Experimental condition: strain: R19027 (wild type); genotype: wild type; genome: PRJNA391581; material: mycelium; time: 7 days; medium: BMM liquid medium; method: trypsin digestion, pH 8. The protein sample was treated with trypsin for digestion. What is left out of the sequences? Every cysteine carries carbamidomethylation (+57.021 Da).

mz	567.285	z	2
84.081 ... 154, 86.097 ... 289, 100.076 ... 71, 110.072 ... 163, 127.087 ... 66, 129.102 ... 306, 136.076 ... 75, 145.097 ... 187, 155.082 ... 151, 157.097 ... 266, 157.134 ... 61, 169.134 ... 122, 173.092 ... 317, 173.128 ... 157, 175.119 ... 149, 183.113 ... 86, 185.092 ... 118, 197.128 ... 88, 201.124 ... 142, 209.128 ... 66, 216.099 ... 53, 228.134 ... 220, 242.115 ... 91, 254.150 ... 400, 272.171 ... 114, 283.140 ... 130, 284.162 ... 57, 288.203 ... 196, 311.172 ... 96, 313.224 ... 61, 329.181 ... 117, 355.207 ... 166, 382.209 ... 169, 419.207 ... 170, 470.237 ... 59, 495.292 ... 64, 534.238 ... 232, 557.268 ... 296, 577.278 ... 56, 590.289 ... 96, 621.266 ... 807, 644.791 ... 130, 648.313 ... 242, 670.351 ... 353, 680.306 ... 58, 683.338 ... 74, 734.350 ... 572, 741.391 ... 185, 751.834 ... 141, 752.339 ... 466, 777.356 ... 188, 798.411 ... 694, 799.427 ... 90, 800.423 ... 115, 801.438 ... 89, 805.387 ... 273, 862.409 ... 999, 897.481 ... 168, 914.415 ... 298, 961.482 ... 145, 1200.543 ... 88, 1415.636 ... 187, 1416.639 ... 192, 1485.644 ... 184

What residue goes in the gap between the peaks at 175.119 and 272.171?
Difference 97.052, in line with proline (P) (residue mass 97.053).

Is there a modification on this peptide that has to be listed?
Yes, it is modified: oxidation on M9.

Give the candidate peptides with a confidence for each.
ATVGALSDM[Oxidation]PR (very strong, 99%)

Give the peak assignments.
621.27 (y5+), 798.41 (y8-CH4SO+), 734.35 (y6+), 254.15 (b3-H2O+), 670.35 (y6-CH4SO+), 173.09 (b2+), 129.10 (VG-CO internal), 557.27 (y5-CH4SO+), 86.10 (imm(L/I)), 805.39 (y7+), 157.10 (VG internal), 534.24 (y4+), 228.13 (VGA internal), 145.10 (a2+), 741.39 (y7-CH4SO+), 419.21 (y3+), 382.21 (b5-H2O+), 897.48 (y9-CH4SO+), 355.21 (y3-CH4SO+), 173.13 (TV-CO internal), 155.08 (b2-H2O+), 175.12 (y1+), 961.48 (y9+), 201.12 (TV internal), 329.18 (b4+), 272.17 (y2+), 311.17 (b4-H2O+), 183.11 (TV-H2O internal), 495.29 (b6-H2O+), 470.24 (y4-CH4SO+)

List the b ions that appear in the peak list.
b2 and b4.

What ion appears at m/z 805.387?
The m/z 805.387 peak is y7+, meaning the last 7 residues (ALSDMPR), charge 1+.